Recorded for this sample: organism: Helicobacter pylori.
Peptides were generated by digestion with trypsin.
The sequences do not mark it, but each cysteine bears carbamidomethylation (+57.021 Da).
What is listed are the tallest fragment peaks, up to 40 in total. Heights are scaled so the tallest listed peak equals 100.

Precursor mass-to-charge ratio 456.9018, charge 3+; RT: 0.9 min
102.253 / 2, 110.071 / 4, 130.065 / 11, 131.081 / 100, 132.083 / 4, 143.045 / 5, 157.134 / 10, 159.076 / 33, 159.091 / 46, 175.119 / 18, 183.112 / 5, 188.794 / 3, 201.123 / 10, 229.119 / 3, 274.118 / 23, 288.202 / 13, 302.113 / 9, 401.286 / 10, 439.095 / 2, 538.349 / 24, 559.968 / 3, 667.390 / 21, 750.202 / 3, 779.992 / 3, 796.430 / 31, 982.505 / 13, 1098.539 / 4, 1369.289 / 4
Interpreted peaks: 175.119 y1 | 288.202 y2 | 401.286 y3 | 538.349 y4 | 667.390 y5 | 796.430 y6 | 982.505 y7 | 159.076 b2 | 131.081 a2 | 201.123 internal-LD-CO | 229.119 internal-LD | 274.118 internal-DW-CO | 302.113 internal-DW | 110.071 imm(H) | 159.091 imm(W) | 132.083 a2 M+1
Matches: {"SALDWEEHLLR": 0.99}
Modified residues: none | Calculated monoisotopic mass: 1367.6834 Da | Bond coverage: 8 of 10 | Observed mass: 1367.684 Da | Stretches of unproven order: S1-A2, L3-D4